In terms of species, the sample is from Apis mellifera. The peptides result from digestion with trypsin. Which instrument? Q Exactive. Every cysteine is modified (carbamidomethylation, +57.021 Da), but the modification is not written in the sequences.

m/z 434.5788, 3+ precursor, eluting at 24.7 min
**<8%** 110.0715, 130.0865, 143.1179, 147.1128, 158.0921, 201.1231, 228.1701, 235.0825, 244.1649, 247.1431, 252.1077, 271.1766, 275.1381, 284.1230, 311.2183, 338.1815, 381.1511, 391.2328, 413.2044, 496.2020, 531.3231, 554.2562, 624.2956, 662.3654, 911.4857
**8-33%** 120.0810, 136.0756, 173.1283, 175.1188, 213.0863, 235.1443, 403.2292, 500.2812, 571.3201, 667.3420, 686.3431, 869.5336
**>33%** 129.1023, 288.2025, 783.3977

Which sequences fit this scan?
* KYVKPDAPDIR 99%

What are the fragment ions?
288.2025 = y2, 783.3977 = y7, 571.3201 = y5, 175.1188 = y1, 500.2812 = y4, 403.2292 = y3, 136.0756 = imm Y, 686.3431 = y6, 213.0863 = int PD, 284.1230 = int PDA, 271.1766 = y2-NH3, 496.2020 = int PDAPD, 228.1701 = int VK, 158.0921 = y1-NH3, 911.4857 = y8, 391.2328 = b3, 275.1381 = b2-NH3

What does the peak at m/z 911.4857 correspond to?
The peak at m/z 911.4857 is the ion y8, which here means the last 8 residues (KPDAPDIR), charge 1+.

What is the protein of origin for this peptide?
UDP-glucuronosyltransferase 1-1 isoform X1 (LOC107965199, A0A7M7ITZ0), residues 220 to 230.

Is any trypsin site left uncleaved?
1, after K1.